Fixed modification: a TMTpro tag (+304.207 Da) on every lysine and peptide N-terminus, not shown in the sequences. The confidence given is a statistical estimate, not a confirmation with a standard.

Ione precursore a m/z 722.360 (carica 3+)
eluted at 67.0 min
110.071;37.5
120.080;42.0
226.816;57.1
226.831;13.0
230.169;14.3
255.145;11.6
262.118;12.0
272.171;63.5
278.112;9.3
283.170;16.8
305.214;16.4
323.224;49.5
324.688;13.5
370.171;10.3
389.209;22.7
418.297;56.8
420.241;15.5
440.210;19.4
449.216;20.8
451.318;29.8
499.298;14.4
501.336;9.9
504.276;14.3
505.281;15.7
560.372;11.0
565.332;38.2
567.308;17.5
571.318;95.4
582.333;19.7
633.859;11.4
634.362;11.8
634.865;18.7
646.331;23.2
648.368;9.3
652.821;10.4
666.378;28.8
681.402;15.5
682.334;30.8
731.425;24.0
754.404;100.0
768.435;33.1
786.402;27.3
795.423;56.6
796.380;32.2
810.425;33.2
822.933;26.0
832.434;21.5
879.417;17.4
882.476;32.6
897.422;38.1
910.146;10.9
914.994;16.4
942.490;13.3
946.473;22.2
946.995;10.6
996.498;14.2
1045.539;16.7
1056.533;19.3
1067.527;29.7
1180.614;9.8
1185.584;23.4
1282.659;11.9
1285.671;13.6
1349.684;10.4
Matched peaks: 120.080 (imm(F)), 255.145 (y2-NH3), 272.171 (y2), 305.214 (intact tag), 418.297 (b1), 499.298 (y4), 501.336 (b2-CH4SO), 565.332 (b2), 582.333 (y5-CH4SO), 646.331 (y5), 648.368 (b3-H2O), 666.378 (b3), 681.402 (y6-CH4SO), 731.425 (b4-CH4SO), 768.435 (y7-CH4SO), 795.423 (b4), 832.434 (y7), 882.476 (y8-CH4SO), 942.490 (b5), 946.473 (y8), 1045.539 (y9-CH4SO), 1056.533 (b6)
Candidate: LM[Oxidation]TEFNYNSVM[Oxidation]QVPR
Probability correct: 0.99
Mods: oxidation on M2 and oxidation on M11 | Monoisotopic mass: 2164.0618 Da | Bonds covered: 11 of 14 | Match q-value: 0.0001 | Measured neutral mass: 2164.058 Da | Order not fixed by the main ion series: S9-V10, Q12-V13, P14-R15

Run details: Protein cleavage by trypsin. Data were collected on Orbitrap Fusion Lumos.